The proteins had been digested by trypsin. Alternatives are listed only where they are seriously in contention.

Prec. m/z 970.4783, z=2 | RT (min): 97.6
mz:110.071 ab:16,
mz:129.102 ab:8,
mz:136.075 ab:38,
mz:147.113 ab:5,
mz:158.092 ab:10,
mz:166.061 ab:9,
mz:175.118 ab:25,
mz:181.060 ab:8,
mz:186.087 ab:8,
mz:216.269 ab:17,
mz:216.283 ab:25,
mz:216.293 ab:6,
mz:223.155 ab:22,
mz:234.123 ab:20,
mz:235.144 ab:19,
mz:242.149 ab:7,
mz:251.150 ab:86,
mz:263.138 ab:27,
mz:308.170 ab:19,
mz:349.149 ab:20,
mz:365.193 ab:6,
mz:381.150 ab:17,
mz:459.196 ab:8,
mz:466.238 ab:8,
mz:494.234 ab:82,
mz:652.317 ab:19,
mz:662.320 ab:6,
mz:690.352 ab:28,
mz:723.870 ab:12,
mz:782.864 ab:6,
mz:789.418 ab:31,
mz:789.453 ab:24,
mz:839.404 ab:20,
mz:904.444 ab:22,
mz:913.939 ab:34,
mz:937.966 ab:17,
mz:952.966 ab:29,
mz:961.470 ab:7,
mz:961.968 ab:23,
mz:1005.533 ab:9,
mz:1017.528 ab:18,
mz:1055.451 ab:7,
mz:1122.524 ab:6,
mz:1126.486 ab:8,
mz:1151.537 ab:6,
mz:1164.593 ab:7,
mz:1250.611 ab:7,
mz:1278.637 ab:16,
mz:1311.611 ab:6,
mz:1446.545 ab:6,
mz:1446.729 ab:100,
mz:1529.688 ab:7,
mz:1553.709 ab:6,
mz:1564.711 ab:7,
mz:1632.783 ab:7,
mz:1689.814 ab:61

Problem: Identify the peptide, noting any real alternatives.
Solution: {"LHGGEPANFLDVGGGATAEK": "very high"}

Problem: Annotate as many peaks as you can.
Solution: imm H 110.071, y1-18 129.102, y1 147.113, internal AN-28 158.092, internal AN 186.087, a2 223.155, b2 251.150, b3 308.170, b4 365.193, internal HGGE 381.150, a5 466.238, b5 494.234, b7 662.320, y8 690.352, y15^2 723.870, y9 789.418, y10 904.444, y19^2 913.939, prec-18^2 961.470, prec-17^2 961.968, y11 1017.528, b11 1151.537, y12 1164.593, b12 1250.611, y13 1278.637, y15 1446.729, y17 1632.783, y18 1689.814

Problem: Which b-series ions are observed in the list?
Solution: b2, b3, b4, b5, b7, b11 and b12.